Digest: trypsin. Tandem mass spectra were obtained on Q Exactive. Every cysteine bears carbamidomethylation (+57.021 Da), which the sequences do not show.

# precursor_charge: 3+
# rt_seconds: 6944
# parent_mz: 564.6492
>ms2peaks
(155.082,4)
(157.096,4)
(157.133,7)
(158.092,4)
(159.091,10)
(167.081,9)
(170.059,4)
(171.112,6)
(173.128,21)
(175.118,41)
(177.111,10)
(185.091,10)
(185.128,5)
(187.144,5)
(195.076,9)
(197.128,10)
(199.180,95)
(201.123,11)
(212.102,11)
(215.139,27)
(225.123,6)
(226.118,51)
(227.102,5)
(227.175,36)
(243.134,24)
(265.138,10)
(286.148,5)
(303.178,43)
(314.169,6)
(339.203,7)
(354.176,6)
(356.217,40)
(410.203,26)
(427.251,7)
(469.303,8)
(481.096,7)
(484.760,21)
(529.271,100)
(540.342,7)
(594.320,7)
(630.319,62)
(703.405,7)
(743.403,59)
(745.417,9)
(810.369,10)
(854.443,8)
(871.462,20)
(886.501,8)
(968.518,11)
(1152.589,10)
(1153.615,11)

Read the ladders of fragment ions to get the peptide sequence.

The precursor is at m/z 564.6492, its charge is 3+, and its neutral mass is 1690.926 Da.

y ladder, read from the C-terminal end, beginning with water plus a proton (19.018):
y1 175.118: +156.100 = R
y2 303.178: +128.060 = Q
y4 529.271: +226.093 = a gap consistent with E + P
y5 630.319: +101.048 = T
y6 743.403: +113.084 = L/I
y7 871.462: +128.059 = Q
y8 968.518: +97.056 = P
y10 1152.589: +184.071 = a gap consistent with P + S
Gap from the last y ion to MH+: 539.34 = an unresolved gap

b ladder, starting at 1.007 for a proton, read from the N-terminus:
b2 227.175: +226.168 = maybe L/I + L/I
b3 356.217: +129.042 = E
b4 469.303: +113.086 = L/I
b5 540.342: +71.039 = A

Partial sequence: (226.168 Da)ELA(184.071 Da)PQLT(226.093 Da)QR. Each L may be isoleucine.

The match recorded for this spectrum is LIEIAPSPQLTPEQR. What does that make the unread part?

LI weighs 226.168, for the gap of 226.168.
PS weighs 184.085, for the gap of 184.071.
PE weighs 226.095, for the gap of 226.093.
Peptide mass: 1690.925 Da (calculated).

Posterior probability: 0.99
Peak annotations: y1 (175.118) | y2 (303.178) | y4 (529.271) | y4(2+) (265.138) | y5 (630.319) | y6 (743.403) | y7 (871.462) | y8 (968.518) | y8(2+) (484.760) | y10 (1152.589) | b2 (227.175) | b3 (356.217) | b4 (469.303) | b5 (540.342) | y1-NH3 (158.092) | y2-NH3 (286.148) | y7-NH3 (854.443) | a2 (199.180) | int. PS-CO (157.096) | int. IA-CO (157.133) | int. PS-H2O (167.081) | int. PS (185.091) | int. IA (185.128) | int. LT-CO (187.144) | int. LT-H2O (197.128) | int. LT (215.139) | int. IE-H2O (225.123) | int. PQ (226.118) | int. PE (227.102) | int. IE (243.134) | int. EIA (314.169) | int. PQL (339.203) | int. PSPQ (410.203) | int. IEIA (427.251)